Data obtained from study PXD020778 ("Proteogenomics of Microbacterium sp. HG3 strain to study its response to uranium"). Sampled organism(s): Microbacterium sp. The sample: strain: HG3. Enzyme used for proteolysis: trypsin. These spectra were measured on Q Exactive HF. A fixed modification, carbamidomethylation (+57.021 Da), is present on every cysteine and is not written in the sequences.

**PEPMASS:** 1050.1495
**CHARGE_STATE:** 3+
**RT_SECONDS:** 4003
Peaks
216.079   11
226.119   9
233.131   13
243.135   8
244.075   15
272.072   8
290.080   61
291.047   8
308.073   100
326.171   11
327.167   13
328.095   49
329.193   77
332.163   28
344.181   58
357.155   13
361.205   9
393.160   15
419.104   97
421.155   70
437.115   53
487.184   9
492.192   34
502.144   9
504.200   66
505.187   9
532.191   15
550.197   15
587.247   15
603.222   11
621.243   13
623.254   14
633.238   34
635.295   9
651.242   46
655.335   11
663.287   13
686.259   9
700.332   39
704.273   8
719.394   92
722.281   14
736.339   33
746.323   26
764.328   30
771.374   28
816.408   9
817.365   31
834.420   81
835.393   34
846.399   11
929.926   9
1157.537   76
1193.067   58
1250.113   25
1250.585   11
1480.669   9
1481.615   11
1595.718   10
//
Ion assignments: 329.19 y3, 719.39 y6, 834.42 y7, 929.93 y17(2+), 1157.54 y21(2+), 1193.07 y22(2+), 344.18 b3, 651.24 b5, 764.33 b6, 816.41 y7-H2O, 326.17 b3-H2O, 587.25 b5-CH4SO, 633.24 b5-H2O, 700.33 b6-CH4SO, 746.32 b6-H2O, 771.37 b7-CH4SO, 817.37 b7-H2O, 623.25 a5, 736.34 a6, 327.17 int PTQ, 332.16 int M[+15.9949]IA, 419.10 int ECM[+15.9949]-H2O, 421.16 int CM[+15.9949]I, 437.12 int ECM[+15.9949], 492.19 int CM[+15.9949]IA, 550.20 int LECM[+15.9949]
Proposed peptide: TLECM[+15.9949]IAPTQEGGIYYTGPTDDFSRPGR - fairly high, 90%
Mods: oxidation on M5 | Elemental formula: C135H206N36O47S2 | Theoretical neutral mass: 3147.4278 Da | Error: -0.3 ppm | Bond coverage: 8 of 27 | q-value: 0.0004